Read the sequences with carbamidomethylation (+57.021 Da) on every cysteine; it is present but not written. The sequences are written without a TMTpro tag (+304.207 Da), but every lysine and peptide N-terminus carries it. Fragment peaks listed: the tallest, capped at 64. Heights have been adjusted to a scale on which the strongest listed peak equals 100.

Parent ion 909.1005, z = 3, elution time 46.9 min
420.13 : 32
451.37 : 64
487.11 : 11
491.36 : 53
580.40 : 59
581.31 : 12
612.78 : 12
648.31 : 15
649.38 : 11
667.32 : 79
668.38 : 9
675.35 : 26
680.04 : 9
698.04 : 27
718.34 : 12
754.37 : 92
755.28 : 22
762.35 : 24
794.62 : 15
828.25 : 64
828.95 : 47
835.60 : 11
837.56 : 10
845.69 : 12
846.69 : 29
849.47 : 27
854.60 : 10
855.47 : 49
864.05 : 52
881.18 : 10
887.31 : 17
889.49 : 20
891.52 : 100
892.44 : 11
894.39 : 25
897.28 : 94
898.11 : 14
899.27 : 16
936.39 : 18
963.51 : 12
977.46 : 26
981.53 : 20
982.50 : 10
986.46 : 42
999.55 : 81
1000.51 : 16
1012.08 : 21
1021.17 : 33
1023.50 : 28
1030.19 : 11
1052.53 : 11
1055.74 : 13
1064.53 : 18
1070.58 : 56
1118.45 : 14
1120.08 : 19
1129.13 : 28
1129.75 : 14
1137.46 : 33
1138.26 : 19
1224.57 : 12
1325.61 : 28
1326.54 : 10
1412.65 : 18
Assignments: 451.37: y1; 580.40: y2; 667.32: y3; 754.37: y4; 855.47: y5; 999.55: y7; 1070.58: y8; 420.13: b1; 491.36: b2; 675.35: b4; 762.35: b5; 849.47: b6; 1023.50: b8; 1137.46: b9; 1224.57: b10; 1325.61: b11; 1412.65: b12; 828.25: b14++; 864.05: b15++; 986.46: b18++; 1030.19: b19++; 981.53: y7-H2O; 1052.53: y8-H2O; 698.04: b12-H2O++; 977.46: b18-H2O++; 1021.17: b19-H2O++; 1064.53: b20-H2O++; 1129.13: b21-H2O++; 936.39: b7 or b17++; 581.31: y2 M+1; 668.38: y3 M+1; 755.28: y4 M+1; 1000.51: y7 M+1; 1326.54: b11 M+1
Peptide candidates:
1. DAPSSSSSNSTSNEASGTSSEK [0.99]
Modified residues: only the fixed ones
Formula: C95[13C]14H179N27[15N]4O49
Precursor mass error: -0.8 ppm
Share of listed intensity explained: 65%
Bond coverage: 17 of 21
Organism: Homo sapiens
Precursor neutral mass: 2724.280 Da
Residues whose order the peaks leave open: P3-S4, N13-E14, S16-G17

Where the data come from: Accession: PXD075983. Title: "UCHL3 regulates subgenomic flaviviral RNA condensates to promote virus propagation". The sample originates from Homo sapiens. Sample details: strain: HEK293; material: streptavidin pulldown of cell lysate; extract: biotinylated proteins (BASU proximity labelling, streptavidin enrichment); mixed conditions: ZIKV sfRNA-BoxB or control RNA motif, Zika virus or mock infection. The digesting enzyme was trypsin. Fragmentation was carried out by CID, with Q Exactive HF as the instrument. The fragment scans are low resolution (about ±0.5 m/z).